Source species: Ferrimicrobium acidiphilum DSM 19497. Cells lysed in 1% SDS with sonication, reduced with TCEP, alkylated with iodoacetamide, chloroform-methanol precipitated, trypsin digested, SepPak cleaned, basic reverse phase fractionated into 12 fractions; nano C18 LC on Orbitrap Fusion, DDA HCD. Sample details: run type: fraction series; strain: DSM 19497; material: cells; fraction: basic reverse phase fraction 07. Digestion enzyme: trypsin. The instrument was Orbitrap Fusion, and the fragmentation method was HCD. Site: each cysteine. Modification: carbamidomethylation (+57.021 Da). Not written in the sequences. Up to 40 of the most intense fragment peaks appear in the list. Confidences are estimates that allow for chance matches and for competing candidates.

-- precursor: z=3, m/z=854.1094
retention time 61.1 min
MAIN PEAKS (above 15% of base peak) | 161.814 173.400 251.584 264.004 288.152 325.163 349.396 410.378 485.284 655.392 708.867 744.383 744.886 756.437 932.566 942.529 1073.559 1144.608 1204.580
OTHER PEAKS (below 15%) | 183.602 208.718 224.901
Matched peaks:
485.28	y4
655.39	y6
756.44	y7
942.53	y8
1073.56	y9
1144.61	y10
1204.58	b11
Peptide matches:
1) YGVVDEEVIAEVLAMWTGIPVNR (fairly high, 90%)
PTMs: none
Calculated monoisotopic mass: 2559.3043 Da
Precursor mass error: +0.8 ppm
Bonds covered: 7 of 22
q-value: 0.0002
Precursor neutral mass: 2559.306 Da